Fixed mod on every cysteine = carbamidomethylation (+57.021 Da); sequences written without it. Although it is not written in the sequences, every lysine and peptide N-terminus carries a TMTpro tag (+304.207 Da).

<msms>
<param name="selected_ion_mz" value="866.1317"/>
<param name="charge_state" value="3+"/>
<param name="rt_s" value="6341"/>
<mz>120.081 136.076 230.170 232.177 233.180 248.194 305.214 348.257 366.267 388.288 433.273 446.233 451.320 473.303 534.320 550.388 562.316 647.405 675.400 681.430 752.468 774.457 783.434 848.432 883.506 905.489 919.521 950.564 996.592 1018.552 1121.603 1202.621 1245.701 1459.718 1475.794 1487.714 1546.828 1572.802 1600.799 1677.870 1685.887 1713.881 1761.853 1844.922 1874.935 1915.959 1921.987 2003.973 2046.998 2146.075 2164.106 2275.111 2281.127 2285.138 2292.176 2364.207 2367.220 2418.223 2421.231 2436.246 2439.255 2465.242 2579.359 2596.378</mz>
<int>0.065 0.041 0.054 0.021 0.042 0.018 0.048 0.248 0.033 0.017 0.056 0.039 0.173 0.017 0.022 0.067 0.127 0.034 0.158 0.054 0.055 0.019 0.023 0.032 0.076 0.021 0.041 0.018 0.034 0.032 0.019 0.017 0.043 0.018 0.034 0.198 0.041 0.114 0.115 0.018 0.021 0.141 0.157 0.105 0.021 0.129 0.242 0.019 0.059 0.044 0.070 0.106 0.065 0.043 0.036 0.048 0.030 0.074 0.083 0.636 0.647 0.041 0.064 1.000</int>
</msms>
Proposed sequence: QELPFMATENIIMAMVK with a sodium ion in place of a proton (+21.982 Da) (unlocalised)
Estimated confidence: 90%
Protein match: Adenylosuccinate lyase (Adsl, A6HSY1)
Location: 375-391
Organism: Rattus norvegicus
Fragment matches: 120.081 = imm. F, 305.214 = tag ion, 433.273 = b1, 451.320 = y1, 534.320 = a2, 550.388 = y2, 562.316 = b2, 647.405 = a3, 675.400 = b3, 681.430 = y3, 752.468 = y4, 883.506 = y5, 919.521 = b5, 996.592 = y6, 1121.603 = b7, 1459.718 = a10, 1475.794 = y10, 1487.714 = b10, 1546.828 = y11, 1572.802 = a11, 1600.799 = b11, 1677.870 = y12, 1685.887 = a12, 1713.881 = b12, 1844.922 = b13, 1915.959 = b14, 1921.987 = y14, 2046.998 = b15, 2146.075 = b16, 2164.106 = y16, 2596.378 = prec

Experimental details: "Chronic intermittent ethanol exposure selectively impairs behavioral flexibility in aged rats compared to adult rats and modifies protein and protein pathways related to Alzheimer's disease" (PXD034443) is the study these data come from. The sample was sourced from Rattus norvegicus. The sample: material: hippocampus; time: aged (70 weeks old at start); tmt mix: ethanol gavage and water gavage rats; fraction: 14. Digestion protease: trypsin. The peptides were measured on Q Exactive HF.